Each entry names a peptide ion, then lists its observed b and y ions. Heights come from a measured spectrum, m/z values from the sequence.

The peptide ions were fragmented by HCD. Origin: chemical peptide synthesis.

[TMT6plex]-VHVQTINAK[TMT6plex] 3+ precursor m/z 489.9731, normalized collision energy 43
233.6524 20 b2^2
283.1866 6 b3^2
329.2386 40 b1
347.2159 17 b4^2
376.2757 26 y1
397.7397 2 b5^2
447.3128 21 y2
466.2975 100 b2
561.3558 36 y3
565.3660 28 b3
674.4398 6 y4
693.4245 4 b4
775.4875 4 y5
794.4722 1 b5

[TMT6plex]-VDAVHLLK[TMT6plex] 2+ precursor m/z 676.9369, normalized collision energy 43
329.2386 22 b1
370.2550 2 y4^2
376.2186 7 b5^2
376.2757 62 y1
444.2656 100 b2
489.3598 62 y2
515.3027 85 b3
602.4438 36 y3
614.3711 76 b4
739.5027 32 y4
751.4300 52 b5
838.5712 7 y5
864.5141 18 b6
909.6083 9 y6
977.5981 7 b7
1024.6353 6 y7

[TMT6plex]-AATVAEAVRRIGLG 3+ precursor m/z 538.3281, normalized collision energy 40
189.1234 11 y2
301.2073 11 b1
372.2444 22 b2
385.7534 5 y7^2
421.2720 68 y8^2
473.2921 100 b3
485.7932 5 y9^2
515.3300 19 y5
521.3118 5 y10^2
549.8271 6 b9^2
570.8460 7 y11^2
572.3605 76 b4
621.3699 12 y12^2
643.3976 52 b5
656.8884 19 y13^2
671.4311 4 y6
772.4402 25 b6
843.4774 8 b7
1041.6163 7 y10

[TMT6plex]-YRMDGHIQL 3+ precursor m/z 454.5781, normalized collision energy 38
132.1019 7 y1
260.1605 2 y2
275.1710 3 b2^2
373.2445 1 y3
393.2336 2 b1
398.2047 41 b4^2
426.7154 32 b5^2
495.2449 100 b6^2
551.7869 6 b7^2
615.8162 1 b8^2
795.4021 3 b4
852.4235 9 b5
989.4824 5 b6

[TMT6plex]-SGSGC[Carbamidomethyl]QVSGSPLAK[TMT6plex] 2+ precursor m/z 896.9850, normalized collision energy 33
317.2022 31 b1
374.2237 13 b2
376.2757 89 y1
447.3128 55 y2
461.2557 19 b3
518.2772 13 b4
560.3969 3 y3
657.4497 100 y4
678.3079 21 b5
744.4817 17 y5
801.5032 35 y6
806.3664 54 b6
905.4348 51 b7
987.6036 21 y8
992.4669 24 b8
1049.4883 14 b9
1115.6622 7 y9
1136.5204 45 b10
1233.5731 1 b11
1275.6929 4 y10
1332.7144 5 y11
1346.6572 11 b12
1417.6943 12 b13
1419.7463 2 y12
1476.7678 6 y13

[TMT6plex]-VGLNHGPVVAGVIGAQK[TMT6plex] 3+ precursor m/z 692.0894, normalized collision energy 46
329.2386 13 b1
375.7266 51 b5^2
376.2757 31 y1
386.2601 22 b2
404.2374 94 b6^2
452.7637 23 b7^2
499.3441 27 b3
502.2979 24 b8^2
504.3343 16 y2
551.8322 5 b9^2
575.3714 9 y3
587.3507 2 b10^2
613.3871 100 b4
615.8615 1 b11^2
632.3929 30 y4
745.4769 11 y5
750.4460 15 b5
807.4675 16 b6
844.5453 1 y6
901.5668 4 y7
972.6039 3 y8

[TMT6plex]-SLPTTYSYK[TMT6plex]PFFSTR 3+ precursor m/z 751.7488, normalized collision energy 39
175.1190 41 y1
276.1666 8 y2
317.2022 100 b1
363.1987 9 y3
430.2863 81 b2
510.2671 8 y4
556.3267 6 y7^2
628.3867 18 b4
637.8584 6 y8^2
657.3355 6 y5
681.3744 7 y9^2
729.4344 20 b5
750.4291 28 b9^2
754.3882 48 y6
813.4299 4 y11^2
872.4897 5 b11^2
892.4977 5 b6
912.4801 26 y13^2
979.5298 8 b7
1040.0638 4 b14^2
1111.6461 4 y7
1274.7095 5 y8
1361.7415 6 y9

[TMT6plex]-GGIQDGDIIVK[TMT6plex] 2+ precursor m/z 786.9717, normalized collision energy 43
287.1917 18 b1
344.2131 51 b2
376.2757 72 y1
457.2972 36 b3
475.3441 37 y2
585.3558 21 b4
588.4282 20 y3
700.3827 50 b5
701.5123 16 y4
757.4042 5 b6
872.4312 100 b7
985.5152 23 b8
1098.5992 10 b9
1197.6677 4 b10

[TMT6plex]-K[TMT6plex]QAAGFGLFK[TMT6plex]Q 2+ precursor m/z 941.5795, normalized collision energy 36
457.7948 3 b5^2
504.3343 54 y2
531.3290 3 b6^2
559.8398 15 b7^2
587.4281 85 b1
616.3818 11 b8^2
651.4027 44 y3
689.9160 6 b9^2
715.4867 52 b2
764.4868 12 y4
786.5238 48 b3
821.5082 35 y5
857.5609 47 b4
868.5449 100 b10^2
914.5824 23 b5
968.5767 15 y6
1025.5981 35 y7
1061.6508 29 b6
1096.6353 24 y8
1118.6722 24 b7
1167.6724 23 y9
1231.7563 31 b8
1295.7310 25 y10
1378.8247 21 b9

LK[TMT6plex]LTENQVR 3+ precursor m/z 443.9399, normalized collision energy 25
175.1190 17 y1
236.1783 5 b2^2
274.1874 5 y2
292.7203 2 b3^2
343.2441 13 b4^2
373.6932 12 y6^2
402.2459 7 y3
430.2352 9 y7^2
464.7869 1 b6^2
471.3492 100 b2
516.2889 42 y4
528.8162 2 b7^2
584.4333 26 b3
608.8642 23 y8^2
645.3315 69 y5
685.4810 3 b4
746.3792 51 y6
814.5236 1 b5
859.4632 14 y7

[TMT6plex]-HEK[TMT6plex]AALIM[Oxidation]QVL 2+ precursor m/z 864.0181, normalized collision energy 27
359.2289 2 y3
367.2291 4 b1
496.2717 4 b2
498.3055 6 b5^2
506.2643 6 y4
554.8476 12 b6^2
611.3896 22 b7^2
684.9073 21 b8^2
732.4324 1 y6
748.9366 56 b9^2
798.4708 100 b10^2
853.5296 2 b3
924.5667 2 b4
995.6038 4 b5
1108.6879 5 b6
1221.7720 7 b7
1231.7645 1 y9
1368.8074 2 b8

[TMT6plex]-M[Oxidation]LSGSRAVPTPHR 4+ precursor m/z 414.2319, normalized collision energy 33
175.1190 24 y1
205.1190 19 y3^2
304.1692 2 y5^2
312.1779 21 y2
377.2056 11 b1
409.2306 88 y3
439.2418 8 b6^2
474.7603 31 b7^2
490.2897 5 b2
510.7885 17 y9^2
524.2946 100 b8^2
539.2993 5 y10^2
582.8152 5 y11^2
607.3311 6 y5
623.3448 6 b10^2
639.3573 1 y12^2